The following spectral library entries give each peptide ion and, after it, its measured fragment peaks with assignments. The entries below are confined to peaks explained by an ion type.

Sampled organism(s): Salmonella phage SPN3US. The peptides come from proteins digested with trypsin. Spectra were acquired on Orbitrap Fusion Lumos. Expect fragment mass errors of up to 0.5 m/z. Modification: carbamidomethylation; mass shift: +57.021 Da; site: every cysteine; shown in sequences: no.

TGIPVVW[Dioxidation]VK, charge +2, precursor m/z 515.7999
129.15 <9> (y(1)-H2O)
147.13 <7> (y(1))
159.10 <16> (b(2))
244.19 <4> (a(3))
246.23 <4> (y(2))
272.25 <10> (b(3))
380.27 <79> (y(6)^2)
464.27 <12> (y(3))
506.85 <3> (p-H2O^2)
563.34 <38> (y(4))
662.46 <19> (y(5))
759.49 <100> (y(6))
760.47 <8> (y(6) isotope)
Reliability: high